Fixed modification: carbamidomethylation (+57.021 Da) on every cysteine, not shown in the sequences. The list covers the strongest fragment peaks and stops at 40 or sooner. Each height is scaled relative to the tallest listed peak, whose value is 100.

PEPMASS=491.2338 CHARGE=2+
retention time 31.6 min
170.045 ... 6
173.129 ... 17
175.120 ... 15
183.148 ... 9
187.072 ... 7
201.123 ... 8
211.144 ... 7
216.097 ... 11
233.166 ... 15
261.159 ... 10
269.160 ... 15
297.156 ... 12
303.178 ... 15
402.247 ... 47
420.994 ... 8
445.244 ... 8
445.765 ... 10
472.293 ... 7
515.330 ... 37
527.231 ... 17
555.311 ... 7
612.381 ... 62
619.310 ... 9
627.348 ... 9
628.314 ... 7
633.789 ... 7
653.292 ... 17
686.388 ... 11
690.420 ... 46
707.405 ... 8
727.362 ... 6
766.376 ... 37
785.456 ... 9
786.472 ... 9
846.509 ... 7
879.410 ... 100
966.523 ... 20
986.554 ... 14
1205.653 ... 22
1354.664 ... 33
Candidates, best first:
  SQLSDFER (highly likely, 90%)
Molecular formula: C41H64N12O16; Monoisotopic mass: 980.4563 Da; Precursor mass error: -3.3 ppm; Explained intensity: 11%; Backbone bonds with an ion: 3 of 7; Neutral mass: 980.453 Da; Order taken from the database: S1-Q2, S4-E7
Assignments:
175.120 → y1
216.097 → b2
653.292 → y5
766.376 → y6

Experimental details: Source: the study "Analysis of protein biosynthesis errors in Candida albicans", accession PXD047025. The specimen is from Candida albicans. Recorded for this sample: strain: T0; genotype: wild type; material: cells; medium: YPD; time: exponential phase (OD 1.0-1.5). The protease here was trypsin. MS/MS acquired on Q Exactive.